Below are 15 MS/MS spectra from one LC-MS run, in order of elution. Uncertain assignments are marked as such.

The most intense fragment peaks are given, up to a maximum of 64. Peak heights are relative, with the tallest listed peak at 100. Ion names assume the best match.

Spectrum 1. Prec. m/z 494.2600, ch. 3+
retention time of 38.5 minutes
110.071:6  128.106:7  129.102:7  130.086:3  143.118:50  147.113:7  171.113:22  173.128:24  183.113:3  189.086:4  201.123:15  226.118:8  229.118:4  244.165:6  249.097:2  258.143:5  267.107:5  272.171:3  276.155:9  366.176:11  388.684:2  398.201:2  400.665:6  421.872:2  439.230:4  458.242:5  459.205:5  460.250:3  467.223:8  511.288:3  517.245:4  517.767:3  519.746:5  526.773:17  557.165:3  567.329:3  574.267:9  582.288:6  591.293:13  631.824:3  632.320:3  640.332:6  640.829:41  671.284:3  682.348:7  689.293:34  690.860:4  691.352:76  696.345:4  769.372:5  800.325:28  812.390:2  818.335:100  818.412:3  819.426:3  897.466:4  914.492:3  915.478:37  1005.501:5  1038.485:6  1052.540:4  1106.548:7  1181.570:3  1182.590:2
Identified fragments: 147.113 y1 +K, 276.155 y2 +E, 915.478 y7, 458.242 y7++, 1052.540 y8 +H, 526.773 y8++, 1181.570 y9 +E, 591.293 y9++, 640.829 y10++ +V, 691.352 y11++ +T, 201.123 b2 +VT, 129.102 y1-H2O, 130.086 y1-NH3, 258.143 y2-H2O, 897.466 y7-H2O, 517.767 y8-H2O++, 582.288 y9-H2O++, 631.824 y10-H2O++, 632.320 y10-NH3++, 682.348 y11-H2O++, 183.113 b2-H2O, 173.128 a2, 229.118 int(VE), 249.097 int(EH-H2O), 267.107 int(EH), 366.176 int(VEH), 398.201 int(PDK(+57.02)), 467.223 int(TVEH), 511.288 int(PDK(+57.02)L), 640.332 int(PDK(+57.02)LE), 769.372 int(PDK(+57.02)LEE), 110.071 Imm-H
Candidate: VTVEHPDK(+57.02)LEEK
ID confidence: 0.45
Other contenders: VTVEHPD(+57.02)KLEEK (0.15); VTVEHPDKLE(+57.02)EK (0.15)

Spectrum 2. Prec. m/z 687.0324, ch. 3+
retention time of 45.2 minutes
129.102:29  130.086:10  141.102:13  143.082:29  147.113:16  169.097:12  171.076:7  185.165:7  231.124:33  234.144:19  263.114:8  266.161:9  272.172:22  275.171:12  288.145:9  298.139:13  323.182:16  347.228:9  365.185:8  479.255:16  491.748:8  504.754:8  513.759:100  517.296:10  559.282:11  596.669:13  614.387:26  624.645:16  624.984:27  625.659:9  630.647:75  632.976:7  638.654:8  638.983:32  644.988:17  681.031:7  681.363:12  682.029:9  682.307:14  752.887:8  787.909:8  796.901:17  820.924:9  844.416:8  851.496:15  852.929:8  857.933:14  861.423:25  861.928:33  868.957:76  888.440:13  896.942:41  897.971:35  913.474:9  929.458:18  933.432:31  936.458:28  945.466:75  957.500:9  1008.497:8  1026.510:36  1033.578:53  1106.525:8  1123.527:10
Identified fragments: 147.113 y1 +K, 234.144 y2 +S, 347.228 y3 +I, 614.387 y6 +PAV, 868.957 y17++, 323.182 b2 +KH(+57.02), 913.474 b17++, 129.102 y1-H2O, 130.086 y1-NH3, 681.031 precursor-H2O+++, 681.363 precursor-H2O+++ isotope
Candidate: KH(+57.02)PPVESGDTPKDPAVISK
ID confidence: 0.20
Other contenders: K(+57.02)HPPVESGDTPKDPAVISK (0.15)

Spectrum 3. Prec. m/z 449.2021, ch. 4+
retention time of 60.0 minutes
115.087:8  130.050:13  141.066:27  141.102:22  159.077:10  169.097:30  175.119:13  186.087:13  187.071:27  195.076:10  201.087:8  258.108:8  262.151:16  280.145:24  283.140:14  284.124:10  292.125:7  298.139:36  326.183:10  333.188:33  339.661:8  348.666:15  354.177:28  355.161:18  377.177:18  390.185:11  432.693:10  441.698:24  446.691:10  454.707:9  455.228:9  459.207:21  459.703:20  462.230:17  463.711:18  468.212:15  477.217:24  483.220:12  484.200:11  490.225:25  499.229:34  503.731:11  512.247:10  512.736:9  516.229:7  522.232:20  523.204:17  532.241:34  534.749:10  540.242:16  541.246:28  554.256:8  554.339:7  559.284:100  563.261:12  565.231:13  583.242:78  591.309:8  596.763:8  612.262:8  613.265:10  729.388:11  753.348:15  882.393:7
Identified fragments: 175.119 y1 +R, 262.151 y2 +S, 333.188 y3 +A, 583.242 y5 +PE(+23.96), 292.125 y5++, 348.666 y6++ +L, 463.711 y8++ +ET, 499.229 y9++ +A, 534.749 y10++ +A, 563.261 y11++ +G, 186.087 b3 +GGA, 283.140 b4 +P, 354.177 b5 +A, 483.220 b6 +E, 540.242 b7 +G, 565.231 y5-H2O, 339.661 y6-H2O++, 390.185 y7-H2O++, 454.707 y8-H2O++, 490.225 y9-H2O++, 554.256 y11-H2O++, 522.232 b7-H2O, 326.183 a5, 455.228 a6, 512.247 a7, 258.108 int(AEG), 298.139 int(PAE), 355.161 int(PAEG), 484.200 int(PAEGE)
Candidate: GGAPAEGEGAAETLPEASR, carrying an aluminium ion in place of three protons (+23.958 Da) at an undetermined site
ID confidence: 0.90

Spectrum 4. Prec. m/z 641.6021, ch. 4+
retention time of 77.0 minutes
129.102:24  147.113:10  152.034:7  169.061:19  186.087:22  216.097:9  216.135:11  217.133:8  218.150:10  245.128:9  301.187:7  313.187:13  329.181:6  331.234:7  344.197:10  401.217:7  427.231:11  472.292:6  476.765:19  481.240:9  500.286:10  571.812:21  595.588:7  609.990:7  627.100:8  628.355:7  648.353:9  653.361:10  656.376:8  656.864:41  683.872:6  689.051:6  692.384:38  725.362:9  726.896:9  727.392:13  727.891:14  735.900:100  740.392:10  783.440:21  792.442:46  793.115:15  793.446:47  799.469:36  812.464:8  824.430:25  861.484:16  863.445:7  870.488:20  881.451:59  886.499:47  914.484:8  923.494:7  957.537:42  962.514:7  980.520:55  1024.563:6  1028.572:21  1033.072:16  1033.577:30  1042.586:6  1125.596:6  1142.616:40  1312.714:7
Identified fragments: -
Candidate: not identified

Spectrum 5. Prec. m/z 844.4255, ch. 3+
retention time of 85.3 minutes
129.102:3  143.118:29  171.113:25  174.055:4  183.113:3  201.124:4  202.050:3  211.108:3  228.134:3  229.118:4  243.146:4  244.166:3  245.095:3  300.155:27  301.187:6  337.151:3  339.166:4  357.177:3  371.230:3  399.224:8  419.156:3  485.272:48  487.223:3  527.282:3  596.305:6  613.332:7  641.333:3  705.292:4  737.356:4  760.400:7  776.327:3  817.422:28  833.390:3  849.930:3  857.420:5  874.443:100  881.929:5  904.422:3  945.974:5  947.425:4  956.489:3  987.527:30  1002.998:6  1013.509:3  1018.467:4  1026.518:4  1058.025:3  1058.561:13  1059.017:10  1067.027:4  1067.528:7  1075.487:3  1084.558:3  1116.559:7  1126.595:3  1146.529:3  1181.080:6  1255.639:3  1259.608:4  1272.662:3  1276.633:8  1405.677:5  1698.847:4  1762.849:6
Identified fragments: 244.166 y2 +PK, 301.187 y3 +G, 485.272 y5 +PS, 613.332 y6 +Q, 760.400 y7 +F, 817.422 y8 +G, 874.443 y9 +G, 987.527 y10 +L, 1058.561 y11 +A, 1276.633 y12 +W(+31.99), 1405.677 y13 +E, 1762.849 y16 +PM(+15.99)I, 881.929 y16++, 945.974 y17++ +K, 1002.998 y18++ +N, 1067.027 y19++ +Q, 1116.559 y20++ +V, 1181.080 y21++ +E, 171.113 b2 +AV, 300.155 b3 +E, 399.224 b4 +V, 527.282 b5 +Q, 1013.509 b9, 1126.595 b10 +I, 1255.639 b11 +E, 737.356 b12++ +W(+31.99), 129.102 y1-H2O, 596.305 y6-NH3, 857.420 y9-NH3, 1259.608 y12-NH3, 1698.847 y16-CH4SO, 849.930 y16-CH4SO++, 1058.025 y19-H2O++, 1084.558 y20-CH4SO++, 143.118 a2, 371.230 a4, 201.124 int(VE-CO), 211.108 int(VE-H2O), 228.134 int(VQ), 229.118 int(VE), 243.146 int(NK), 245.095 int(PM(+15.99)), 339.166 int(PSGP), 357.177 int(EVQ), 419.156 int(EW(+31.99)A), 487.223 int(PM(+15.99)IE), 705.292 int(PM(+15.99)IEW(+31.99)), 776.327 int(PM(+15.99)IEW(+31.99)A), 1067.528 y19++ isotope
Candidate: AVEVQNKPM(+15.99)IEW(+31.99)ALGGFQPSGPK
ID confidence: 0.85
Calculated monoisotopic mass: 2530.2526 Da | Precursor error: +0.8 ppm | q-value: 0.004 | Order not fixed by the main ion series: A1-V2, P8-M9, P19-S20, P22-K23

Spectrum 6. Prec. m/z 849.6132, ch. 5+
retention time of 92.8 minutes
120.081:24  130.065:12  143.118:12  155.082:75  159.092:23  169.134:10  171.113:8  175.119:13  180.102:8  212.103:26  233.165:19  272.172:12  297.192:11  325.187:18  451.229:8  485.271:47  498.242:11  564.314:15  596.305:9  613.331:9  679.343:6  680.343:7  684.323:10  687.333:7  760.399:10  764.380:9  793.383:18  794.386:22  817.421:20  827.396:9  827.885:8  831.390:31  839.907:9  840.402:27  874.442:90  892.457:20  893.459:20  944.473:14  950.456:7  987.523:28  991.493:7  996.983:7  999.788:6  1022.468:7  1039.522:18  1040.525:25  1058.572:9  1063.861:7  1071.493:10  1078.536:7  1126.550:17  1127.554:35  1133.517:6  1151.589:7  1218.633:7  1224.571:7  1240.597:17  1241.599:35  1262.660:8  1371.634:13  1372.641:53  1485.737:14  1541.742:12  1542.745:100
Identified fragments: 485.271 y5, 613.331 y6 +Q, 760.399 y7 +F, 817.421 y8 +G, 874.442 y9 +G, 987.523 y10 +L, 1058.572 y11 +A, 596.305 y6-NH3, 120.081 Imm-F, 159.092 Imm-W
Candidate: (+42.01)-LFPVC(+57.02)HDSDESDTAKAVEVQNKPM(+15.99)IEWALGGFQPSGPK at M+1
ID confidence: 0.30
Other contenders: LFPVC(+57.02)HDSDESDTAK(+42.01)AVEVQNKPM(+15.99)IEWALGGFQPSGPK at M+1 (0.20); LFPVC(+57.02)HDSDESDTAKAVEVQNK(+42.01)PM(+15.99)IEWALGGFQPSGPK at M+1 (0.05)

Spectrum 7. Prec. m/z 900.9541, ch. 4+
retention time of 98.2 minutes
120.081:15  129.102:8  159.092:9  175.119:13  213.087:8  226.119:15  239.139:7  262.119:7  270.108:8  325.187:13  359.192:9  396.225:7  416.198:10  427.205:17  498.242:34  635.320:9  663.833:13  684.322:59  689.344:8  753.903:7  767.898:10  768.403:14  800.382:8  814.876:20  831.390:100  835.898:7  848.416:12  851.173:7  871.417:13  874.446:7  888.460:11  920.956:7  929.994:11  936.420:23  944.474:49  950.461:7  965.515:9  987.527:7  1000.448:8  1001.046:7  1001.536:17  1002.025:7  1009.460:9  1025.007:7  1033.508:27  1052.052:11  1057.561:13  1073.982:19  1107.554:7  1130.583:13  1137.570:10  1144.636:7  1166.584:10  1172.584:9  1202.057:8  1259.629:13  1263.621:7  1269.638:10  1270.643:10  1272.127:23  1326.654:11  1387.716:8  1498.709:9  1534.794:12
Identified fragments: -
Candidate: unknown

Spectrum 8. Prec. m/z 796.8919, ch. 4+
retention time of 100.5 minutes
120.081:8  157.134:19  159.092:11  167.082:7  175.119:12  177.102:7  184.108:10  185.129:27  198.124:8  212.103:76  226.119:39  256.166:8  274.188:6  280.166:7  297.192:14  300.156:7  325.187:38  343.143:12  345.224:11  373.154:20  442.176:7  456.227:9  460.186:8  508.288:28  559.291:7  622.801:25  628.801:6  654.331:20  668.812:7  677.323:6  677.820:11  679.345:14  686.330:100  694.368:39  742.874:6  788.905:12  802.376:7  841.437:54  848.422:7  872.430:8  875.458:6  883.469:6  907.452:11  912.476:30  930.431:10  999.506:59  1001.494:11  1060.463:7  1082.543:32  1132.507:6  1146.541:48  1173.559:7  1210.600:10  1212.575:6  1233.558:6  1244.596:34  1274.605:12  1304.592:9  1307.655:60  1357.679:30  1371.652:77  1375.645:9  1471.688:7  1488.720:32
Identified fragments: 175.119 y1 +R, 274.188 y2 +V, 345.224 y3 +A, 508.288 y4 +Y, 694.368 y5 +W, 841.437 y6 +F, 912.476 y7 +A, 999.506 y8 +S, 1146.541 y9 +M(+15.99), 1274.605 y10 +Q, 1371.652 y11 +P, 686.330 y11++, 742.874 y12++ +I, 848.422 y14++ +PN, 185.129 b2 +IA, 256.166 b3 +A, 802.376 b8, 930.431 b9 +Q, 1244.596 b12 +KGE, 622.801 b12++, 1357.679 b13 +I, 679.345 b13++, 1488.720 b14 +M, 1082.543 y9-CH4SO, 1210.600 y10-CH4SO, 628.801 y10-H2O++, 1307.655 y11-CH4SO, 654.331 y11-CH4SO++, 677.323 y11-H2O++, 677.820 y11-NH3++, 1471.688 b14-NH3, 157.134 a2, 184.108 int(PN-CO), 198.124 int(PQ-CO), 212.103 int(PN), 226.119 int(PQ), 300.156 int(GEI), 325.187 int(PNI), 343.143 int(MPN), 373.154 int(PQM(+15.99)), 456.227 int(IMPN), 460.186 int(PQM(+15.99)S), 120.081 Imm-F, 159.092 Imm-W
Candidate: IAATMENAQKGEIMPNIPQM(+15.99)SAFWYAVR at M+1
ID confidence: 0.99
Calculated monoisotopic mass: 3182.5351 Da | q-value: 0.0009 | Order not fixed by the main ion series: I1-A2, T4-A8, K10-E12, P15-N16

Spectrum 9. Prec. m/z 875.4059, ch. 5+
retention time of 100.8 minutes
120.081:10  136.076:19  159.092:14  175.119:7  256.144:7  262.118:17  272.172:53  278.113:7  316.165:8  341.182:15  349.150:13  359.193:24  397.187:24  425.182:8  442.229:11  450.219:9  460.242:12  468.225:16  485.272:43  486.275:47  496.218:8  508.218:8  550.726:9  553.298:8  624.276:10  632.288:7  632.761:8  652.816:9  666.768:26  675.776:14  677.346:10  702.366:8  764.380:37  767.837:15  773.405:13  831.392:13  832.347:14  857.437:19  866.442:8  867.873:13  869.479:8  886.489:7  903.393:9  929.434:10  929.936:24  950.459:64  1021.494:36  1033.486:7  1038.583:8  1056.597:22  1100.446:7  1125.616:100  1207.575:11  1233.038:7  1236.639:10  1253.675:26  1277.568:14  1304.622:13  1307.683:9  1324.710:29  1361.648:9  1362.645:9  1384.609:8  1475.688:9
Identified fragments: 450.219 y4, 677.346 y6 +NI, 764.380 y7 +S, 950.459 y8 +W, 1021.494 y9 +A, 1207.575 y10 +W, 1304.622 y11 +P, 652.816 y11++, 1361.648 y12 +G, 1475.688 y13 +N, 1100.446 b9, 550.726 b9++, 675.776 b11++ +YS, 767.837 b13++ +IA, 832.347 b14++ +E, 867.873 b15++ +A, 903.393 b16++ +A, 159.092 y3-H2O++, 666.768 b11-H2O++, 1233.038 b22-NH3++, 1384.609 b25-NH3++, 272.172 a2, 120.081 Imm-F, 136.076 Imm-Y, 1362.645 y12 isotope
Candidate: NK(+57.02)HM(+15.99)NADTDYSIAEAAFNKGETAMTINGPWAWSNIDTSK
ID confidence: 0.15
Other contenders: NKH(+57.02)M(+15.99)NADTDYSIAEAAFNKGETAMTINGPWAWSNIDTSK (0.05); NKHM(+15.99)NAD(+57.02)TDYSIAEAAFNKGETAMTINGPWAWSNIDTSK (0.05); NKHM(+15.99)NADTD(+57.02)YSIAEAAFNKGETAMTINGPWAWSNIDTSK (0.05)

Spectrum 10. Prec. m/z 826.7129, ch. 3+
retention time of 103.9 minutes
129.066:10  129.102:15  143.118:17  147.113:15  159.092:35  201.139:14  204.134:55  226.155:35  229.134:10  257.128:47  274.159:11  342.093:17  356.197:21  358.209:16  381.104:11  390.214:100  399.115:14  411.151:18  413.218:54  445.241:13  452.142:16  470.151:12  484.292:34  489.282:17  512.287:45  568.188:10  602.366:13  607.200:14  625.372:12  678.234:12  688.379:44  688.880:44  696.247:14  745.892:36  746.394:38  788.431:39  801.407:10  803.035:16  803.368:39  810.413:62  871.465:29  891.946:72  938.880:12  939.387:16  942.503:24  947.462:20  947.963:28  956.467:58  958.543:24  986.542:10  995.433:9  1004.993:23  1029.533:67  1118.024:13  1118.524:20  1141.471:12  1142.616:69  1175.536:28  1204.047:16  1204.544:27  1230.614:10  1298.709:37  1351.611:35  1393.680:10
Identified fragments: 147.113 y1 +K, 204.134 y2 +G, 390.214 y3 +W, 489.282 y4 +V, 602.366 y5 +L, 788.431 y7 +GE, 958.543 y9 +GI, 688.379 y13++, 745.892 y14++ +D, 810.413 y15++ +E, 891.946 y16++ +Y, 956.467 y17++ +E, 1004.993 y18++ +P, 1118.024 y20++ +DE(-18.01), 1175.536 y21++ +D, 1204.047 y22++ +G, 803.035 y22+++, 129.066 b2 +AG, 470.151 b5 +DDE(-18.01), 696.247 b7 +PE, 938.880 b18++, 995.433 b19++ +L, 129.102 y1-H2O, 801.407 y15-H2O++, 947.462 y17-H2O++, 452.142 b5-H2O, 678.234 b7-H2O, 342.093 int(DDE(-18.01)), 399.115 int(GDDE(-18.01)), 159.092 Imm-W, 688.880 y13++ isotope, 746.394 y14++ isotope, 803.368 y22+++ isotope, 939.387 b18++ isotope, 947.963 y17-H2O++ isotope, 1118.524 y20++ isotope, 1204.544 y22++ isotope
Candidate: AGDDE(-18.01)PEYEDGRGFGIGELVWGK
ID confidence: 0.60
Other contenders: AGDD(-18.01)EPEYEDGRGFGIGELVWGK (0.25)

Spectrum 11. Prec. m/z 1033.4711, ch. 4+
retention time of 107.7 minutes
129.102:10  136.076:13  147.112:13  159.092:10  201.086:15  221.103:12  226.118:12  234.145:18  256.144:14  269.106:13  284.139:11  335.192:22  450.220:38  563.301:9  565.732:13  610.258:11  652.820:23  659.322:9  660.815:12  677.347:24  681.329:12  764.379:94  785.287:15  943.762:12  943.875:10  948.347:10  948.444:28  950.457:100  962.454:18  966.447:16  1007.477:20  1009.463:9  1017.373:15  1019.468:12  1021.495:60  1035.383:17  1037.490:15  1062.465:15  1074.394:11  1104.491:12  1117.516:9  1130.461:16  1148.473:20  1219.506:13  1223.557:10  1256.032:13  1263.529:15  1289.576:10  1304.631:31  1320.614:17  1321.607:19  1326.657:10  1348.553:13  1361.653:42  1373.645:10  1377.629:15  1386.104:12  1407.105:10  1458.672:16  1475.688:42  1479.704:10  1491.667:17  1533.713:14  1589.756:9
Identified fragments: 147.112 y1 +K, 234.145 y2 +S, 335.192 y3 +T, 450.220 y4 +D, 563.301 y5 +I, 677.347 y6 +N, 764.379 y7 +S, 950.457 y8 +W, 1021.495 y9 +A, 1304.631 y11 +PW, 652.820 y11++, 1361.653 y12 +G, 681.329 y12++, 1475.688 y13 +N, 966.447 y35++++, 269.106 b2 +HM, 785.287 b7, 948.347 b8 +Y, 1035.383 b9 +S, 1148.473 b10 +I, 1219.506 b11 +A, 610.258 b11++, 1348.553 b12 +E, 129.102 y1-H2O, 159.092 y3-H2O++, 1458.672 y13-NH3, 1017.373 b9-H2O, 1130.461 b10-H2O, 565.732 b10-H2O++, 1263.529 b23-NH3++, 1377.629 precursor+++, 201.086 int(AE), 256.144 int(PW-CO), 284.139 int(PW), 136.076 Imm-Y
Candidate: HMNADTDYSIAEAAFNK(+57.02)GETAM(+15.99)TINGPWAWSNIDTSK
ID confidence: 0.45
Other contenders: HMNADTDYSIAEAAFNKGE(+57.02)TAM(+15.99)TINGPWAWSNIDTSK (0.15)

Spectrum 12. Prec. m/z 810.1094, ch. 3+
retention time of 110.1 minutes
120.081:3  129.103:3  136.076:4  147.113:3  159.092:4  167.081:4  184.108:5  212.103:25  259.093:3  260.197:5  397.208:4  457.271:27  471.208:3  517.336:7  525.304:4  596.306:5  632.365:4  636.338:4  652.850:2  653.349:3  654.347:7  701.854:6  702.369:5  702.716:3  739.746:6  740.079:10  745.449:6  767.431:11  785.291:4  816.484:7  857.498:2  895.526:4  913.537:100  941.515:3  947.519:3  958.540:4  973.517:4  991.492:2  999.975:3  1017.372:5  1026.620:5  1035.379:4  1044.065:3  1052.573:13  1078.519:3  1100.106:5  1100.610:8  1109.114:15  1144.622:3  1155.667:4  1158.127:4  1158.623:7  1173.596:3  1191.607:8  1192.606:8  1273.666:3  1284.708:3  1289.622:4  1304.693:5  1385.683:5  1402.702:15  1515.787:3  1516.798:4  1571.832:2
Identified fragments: -
Candidate: no reliable match

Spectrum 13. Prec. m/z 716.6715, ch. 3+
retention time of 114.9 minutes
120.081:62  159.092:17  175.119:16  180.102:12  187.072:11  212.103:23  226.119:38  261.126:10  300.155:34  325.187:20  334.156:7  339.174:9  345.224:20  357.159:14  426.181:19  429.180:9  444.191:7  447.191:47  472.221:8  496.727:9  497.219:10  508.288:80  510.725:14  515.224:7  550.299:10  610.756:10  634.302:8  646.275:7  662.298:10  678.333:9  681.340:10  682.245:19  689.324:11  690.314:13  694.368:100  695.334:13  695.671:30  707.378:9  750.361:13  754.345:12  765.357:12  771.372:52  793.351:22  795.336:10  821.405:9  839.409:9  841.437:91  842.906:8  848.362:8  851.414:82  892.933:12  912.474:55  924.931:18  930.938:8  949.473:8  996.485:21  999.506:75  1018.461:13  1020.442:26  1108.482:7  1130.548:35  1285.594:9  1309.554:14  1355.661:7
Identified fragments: -
Candidate: unidentified

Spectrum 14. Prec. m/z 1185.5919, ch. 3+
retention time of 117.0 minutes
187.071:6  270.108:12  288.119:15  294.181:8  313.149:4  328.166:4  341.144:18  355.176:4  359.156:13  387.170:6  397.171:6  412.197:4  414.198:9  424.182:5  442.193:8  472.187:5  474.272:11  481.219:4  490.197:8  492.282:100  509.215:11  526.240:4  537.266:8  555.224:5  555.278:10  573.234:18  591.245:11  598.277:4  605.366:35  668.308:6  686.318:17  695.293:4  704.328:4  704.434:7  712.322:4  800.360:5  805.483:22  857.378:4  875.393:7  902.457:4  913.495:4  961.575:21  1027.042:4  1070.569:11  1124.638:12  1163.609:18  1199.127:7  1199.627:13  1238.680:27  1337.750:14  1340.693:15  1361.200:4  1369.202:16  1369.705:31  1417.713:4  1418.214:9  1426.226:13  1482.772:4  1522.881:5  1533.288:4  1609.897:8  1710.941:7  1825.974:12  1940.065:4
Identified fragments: 294.181 y2 +FK, 492.282 y4 +PT, 605.366 y5 +L, 704.434 y6 +V, 805.483 y7 +T, 961.575 y9 +GV, 1124.638 y10 +Y, 1238.680 y11 +N, 1337.750 y12 +V, 1609.897 y14 +SK(+57.02), 1710.941 y15 +T, 1825.974 y16 +D, 913.495 y16++, 1070.569 y19++ +SNI, 1163.609 y20++ +W, 1199.127 y21++ +A, 1340.693 y23++ +PW, 1369.202 y24++ +G, 1426.226 y25++ +N, 1482.772 y26++ +I, 1533.288 y27++ +T, 187.071 b2 +GE, 288.119 b3 +T, 359.156 b4 +A, 490.197 b5 +M, 591.245 b6 +T, 704.328 b7 +I, 875.393 b9 +NG, 474.272 y4-H2O, 1417.713 y25-NH3++, 270.108 b3-H2O, 341.144 b4-H2O, 472.187 b5-H2O, 573.234 b6-H2O, 686.318 b7-H2O, 800.360 b8-H2O, 857.378 b9-H2O, 355.176 int(PWA), 412.197 int(GPWA), 1199.627 y21++ isotope, 1369.705 y24++ isotope, 1418.214 y25-NH3++ isotope
Candidate: GETAMTINGPWAWSNIDTSK(+57.02)VNYGVTVLPTFK
ID confidence: 0.75

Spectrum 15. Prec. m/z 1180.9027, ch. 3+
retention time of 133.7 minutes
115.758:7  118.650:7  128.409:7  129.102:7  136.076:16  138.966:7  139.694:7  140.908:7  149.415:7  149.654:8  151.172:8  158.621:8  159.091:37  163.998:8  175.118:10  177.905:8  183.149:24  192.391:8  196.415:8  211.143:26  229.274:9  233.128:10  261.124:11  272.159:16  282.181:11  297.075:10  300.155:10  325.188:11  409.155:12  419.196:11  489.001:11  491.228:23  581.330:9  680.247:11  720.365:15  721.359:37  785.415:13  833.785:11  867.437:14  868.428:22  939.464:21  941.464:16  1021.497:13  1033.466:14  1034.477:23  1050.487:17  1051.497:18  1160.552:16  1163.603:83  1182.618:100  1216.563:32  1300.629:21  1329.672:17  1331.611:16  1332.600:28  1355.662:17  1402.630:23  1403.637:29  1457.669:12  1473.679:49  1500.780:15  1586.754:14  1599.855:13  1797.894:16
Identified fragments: -
Candidate: unassigned

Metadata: Sample origin: Homo sapiens. Experimental condition: material: recombinant DNMT3A1 (1-427) in complex with H3Kc36me2 nucleosomes; treatment: EDC/sulfo-NHS cross-linking; extract: gel bands above DNMT3A1 1-427, tryptic digest. Enzymatic digestion was performed using trypsin. Acquisition instrument: Orbitrap Fusion Lumos.